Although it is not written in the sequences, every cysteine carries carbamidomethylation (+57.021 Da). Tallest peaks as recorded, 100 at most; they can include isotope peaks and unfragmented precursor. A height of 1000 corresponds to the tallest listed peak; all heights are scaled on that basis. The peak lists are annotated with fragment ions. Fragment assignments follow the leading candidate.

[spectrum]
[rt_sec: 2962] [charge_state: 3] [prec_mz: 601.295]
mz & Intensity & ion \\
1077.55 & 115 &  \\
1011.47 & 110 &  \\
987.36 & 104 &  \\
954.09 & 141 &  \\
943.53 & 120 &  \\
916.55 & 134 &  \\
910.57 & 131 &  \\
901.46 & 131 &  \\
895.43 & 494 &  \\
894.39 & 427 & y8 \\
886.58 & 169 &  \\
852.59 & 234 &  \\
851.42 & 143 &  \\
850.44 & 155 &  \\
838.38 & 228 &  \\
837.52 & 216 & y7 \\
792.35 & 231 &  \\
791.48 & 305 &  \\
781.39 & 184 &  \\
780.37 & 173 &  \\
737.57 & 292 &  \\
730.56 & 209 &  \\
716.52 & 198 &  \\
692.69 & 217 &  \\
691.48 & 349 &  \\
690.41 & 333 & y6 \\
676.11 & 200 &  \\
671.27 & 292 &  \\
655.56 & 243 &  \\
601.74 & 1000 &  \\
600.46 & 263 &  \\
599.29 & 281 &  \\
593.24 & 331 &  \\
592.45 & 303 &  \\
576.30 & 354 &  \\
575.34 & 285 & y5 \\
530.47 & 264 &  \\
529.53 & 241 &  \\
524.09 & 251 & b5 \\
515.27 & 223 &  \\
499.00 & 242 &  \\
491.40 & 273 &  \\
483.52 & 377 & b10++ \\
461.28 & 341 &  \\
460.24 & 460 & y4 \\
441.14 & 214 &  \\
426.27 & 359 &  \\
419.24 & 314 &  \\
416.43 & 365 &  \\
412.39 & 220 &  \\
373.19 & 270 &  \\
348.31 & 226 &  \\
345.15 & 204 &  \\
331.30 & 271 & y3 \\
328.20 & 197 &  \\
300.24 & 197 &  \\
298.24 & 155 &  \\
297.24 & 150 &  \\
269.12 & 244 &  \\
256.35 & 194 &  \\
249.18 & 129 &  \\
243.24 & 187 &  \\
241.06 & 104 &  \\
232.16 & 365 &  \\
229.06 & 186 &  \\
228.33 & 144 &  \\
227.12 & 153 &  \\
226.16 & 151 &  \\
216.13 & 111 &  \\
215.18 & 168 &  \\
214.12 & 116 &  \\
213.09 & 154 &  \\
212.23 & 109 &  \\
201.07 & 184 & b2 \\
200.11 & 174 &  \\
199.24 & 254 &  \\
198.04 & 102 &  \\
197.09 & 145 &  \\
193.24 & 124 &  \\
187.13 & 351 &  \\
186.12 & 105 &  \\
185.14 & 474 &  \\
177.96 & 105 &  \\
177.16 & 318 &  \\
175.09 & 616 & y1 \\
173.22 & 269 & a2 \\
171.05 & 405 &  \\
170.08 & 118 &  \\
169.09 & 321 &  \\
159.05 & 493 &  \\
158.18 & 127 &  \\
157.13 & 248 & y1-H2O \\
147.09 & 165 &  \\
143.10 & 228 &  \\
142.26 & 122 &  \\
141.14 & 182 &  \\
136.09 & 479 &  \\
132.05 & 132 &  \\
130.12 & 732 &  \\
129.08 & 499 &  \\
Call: TVEHGLATVGFDDEGVR [0.99]
Mods: none | Theoretical neutral mass: 1800.8642 Da | Matched intensity: 16% | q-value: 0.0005 | Protein: Modulator of DNA gyrase (MSMEG_4464, A0R0P9) | Stretches of unproven order: T1-V2, E3-G5, L6-V9, G15-V16

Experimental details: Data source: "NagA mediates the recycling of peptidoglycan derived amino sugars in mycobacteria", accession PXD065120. Taxon: Mycolicibacterium smegmatis. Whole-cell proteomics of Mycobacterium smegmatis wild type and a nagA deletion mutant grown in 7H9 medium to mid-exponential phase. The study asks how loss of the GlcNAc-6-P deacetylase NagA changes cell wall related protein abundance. Sample conditions: material: whole cells; medium: Middlebrook 7H9; time: mid-exponential phase (OD600 0.8); genotype: nagA deletion mutant. Protease for the digest: trypsin. Run on Orbitrap Fusion. Fragment masses are of low resolution, good to about 0.5 m/z.